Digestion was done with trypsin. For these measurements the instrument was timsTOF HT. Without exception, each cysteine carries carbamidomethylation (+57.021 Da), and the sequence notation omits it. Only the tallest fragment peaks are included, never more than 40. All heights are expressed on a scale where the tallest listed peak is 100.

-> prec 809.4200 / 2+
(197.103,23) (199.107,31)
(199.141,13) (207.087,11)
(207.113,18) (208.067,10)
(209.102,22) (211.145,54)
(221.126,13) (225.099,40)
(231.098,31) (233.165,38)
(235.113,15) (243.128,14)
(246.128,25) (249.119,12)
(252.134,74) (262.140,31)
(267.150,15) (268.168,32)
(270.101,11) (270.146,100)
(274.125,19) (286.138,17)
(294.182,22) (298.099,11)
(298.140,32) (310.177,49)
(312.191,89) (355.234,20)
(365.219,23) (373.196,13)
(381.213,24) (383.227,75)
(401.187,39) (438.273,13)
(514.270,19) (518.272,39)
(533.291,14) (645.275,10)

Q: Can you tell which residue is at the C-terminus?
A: Lysine, i.e. K.

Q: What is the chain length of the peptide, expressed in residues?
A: Residues: 15.

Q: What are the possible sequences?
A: LPTAMSALSDLHAYK
Posterior probability: 98%

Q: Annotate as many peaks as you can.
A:
270.146 internal PTA
312.191 b3
383.227 b4
252.134 internal PTA-H2O
211.145 b2
310.177 y2
401.187 internal PTAM
518.272 y4
381.213 y3
365.219 b4-H2O
294.182 b3-H2O
355.234 a4
514.270 b5